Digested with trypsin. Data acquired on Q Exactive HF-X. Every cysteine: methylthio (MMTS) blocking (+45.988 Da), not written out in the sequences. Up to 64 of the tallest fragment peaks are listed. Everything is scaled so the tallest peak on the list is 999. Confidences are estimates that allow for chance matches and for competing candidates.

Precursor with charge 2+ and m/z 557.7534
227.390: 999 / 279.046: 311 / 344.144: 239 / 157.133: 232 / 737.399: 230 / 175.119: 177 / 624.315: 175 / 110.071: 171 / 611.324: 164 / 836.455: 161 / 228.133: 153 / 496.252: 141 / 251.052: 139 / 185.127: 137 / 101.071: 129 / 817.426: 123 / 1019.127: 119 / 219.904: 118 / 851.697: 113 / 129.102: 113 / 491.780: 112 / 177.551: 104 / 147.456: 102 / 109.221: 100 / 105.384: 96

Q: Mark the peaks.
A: 175.119 y1 +R; 496.252 y4 +YSA; 624.315 y5 +Q; 737.399 y6 +L; 836.455 y7 +V; 279.046 b2 +CE; 251.052 a2; 101.071 imm. Q

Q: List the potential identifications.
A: CEVLQYSAR [0.99]

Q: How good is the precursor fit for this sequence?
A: The error is -2.2 ppm relative to the theoretical m/z of 557.7546.